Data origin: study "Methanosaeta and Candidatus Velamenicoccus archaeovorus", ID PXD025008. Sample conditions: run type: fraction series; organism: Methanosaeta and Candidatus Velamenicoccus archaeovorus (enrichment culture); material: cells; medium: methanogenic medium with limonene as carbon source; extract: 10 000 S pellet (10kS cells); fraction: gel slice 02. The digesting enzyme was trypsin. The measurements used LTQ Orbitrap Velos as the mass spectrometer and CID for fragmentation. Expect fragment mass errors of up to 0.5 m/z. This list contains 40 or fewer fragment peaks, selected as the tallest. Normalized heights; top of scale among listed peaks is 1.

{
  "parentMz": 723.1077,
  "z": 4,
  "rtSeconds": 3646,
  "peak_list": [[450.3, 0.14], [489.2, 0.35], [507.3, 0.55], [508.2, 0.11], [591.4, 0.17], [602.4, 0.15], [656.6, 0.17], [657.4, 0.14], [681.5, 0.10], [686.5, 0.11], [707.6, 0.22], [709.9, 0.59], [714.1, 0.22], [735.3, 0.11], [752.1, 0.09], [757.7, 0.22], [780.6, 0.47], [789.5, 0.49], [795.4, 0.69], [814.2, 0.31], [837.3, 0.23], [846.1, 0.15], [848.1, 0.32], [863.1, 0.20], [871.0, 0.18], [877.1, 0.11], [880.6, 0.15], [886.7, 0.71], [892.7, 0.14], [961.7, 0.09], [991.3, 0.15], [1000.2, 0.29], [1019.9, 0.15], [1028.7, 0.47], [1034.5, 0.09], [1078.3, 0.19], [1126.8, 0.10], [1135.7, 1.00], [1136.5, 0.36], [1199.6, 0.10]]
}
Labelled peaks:
mz,ion
450.3,y4+
507.3,y5+
508.2,y5+ isotope
681.5,y13++
707.6,b13++
735.3,y7+
789.5,y15++
846.1,y16++
892.7,y25+++
1000.2,b18++
1028.7,b19++
1034.5,b10-H2O+
1078.3,b20++
1126.8,b21-H2O++
1135.7,b21++
1199.6,b11+
First choice: LTATDGQTYTFITDNDKIGVDLGTSSR
Confidence: very likely, 90%
Other possibilities: none found
PTMs: none
Calculated mass: 2888.4040 Da
Mass error: -0.8 ppm
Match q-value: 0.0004
Measured neutral mass: 2888.402 Da
Residues whose order the peaks leave open: L1-T2, A3-F11, N15-I18, T24-R27